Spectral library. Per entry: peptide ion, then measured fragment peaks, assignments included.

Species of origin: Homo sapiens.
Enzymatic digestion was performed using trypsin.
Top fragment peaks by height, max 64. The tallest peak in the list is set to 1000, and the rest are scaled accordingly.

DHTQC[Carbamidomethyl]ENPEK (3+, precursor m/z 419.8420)
885.319, 74 <b7>
848.239, 67
776.335, 111 <y6>
771.271, 89 <b6>
754.237, 59 <b6-NH3>
680.267, 235
642.233, 347 <b5>
625.204, 336 <b5-NH3>
616.294, 435 <y5>
607.179, 80
606.206, 49
599.267, 102 <y5-NH3>
598.348, 44
598.286, 146 <y5-H2O>
554.260, 54
553.228, 52
551.216, 102
548.208, 42
534.193, 106
499.226, 397
487.250, 604 <y4>
486.207, 48
482.202, 381 <b4>
471.232, 46
469.237, 42 <y4-H2O>
464.195, 159 <b4-H2O>
464.181, 138
458.708, 43
452.205, 72
436.192, 45
429.150, 44
386.114, 58
373.208, 1000 <y3>
371.164, 144
367.169, 69 <int HTQ>
361.895, 42
355.197, 58 <y3-H2O>
354.138, 189 <b3>
353.159, 89
350.136, 51
349.815, 41
345.131, 44
341.178, 45
340.825, 49
338.595, 70
337.183, 97
336.130, 66 <b3-H2O>
334.414, 57
324.119, 203
321.901, 55
309.192, 45
293.344, 56
277.158, 49
276.153, 47 <y2>
258.142, 102 <y2-H2O>
253.098, 48
253.091, 109 <b2>
246.114, 67
245.113, 59
240.141, 42
240.134, 53
227.099, 62
226.102, 54
150.611, 46
P(correct): 99%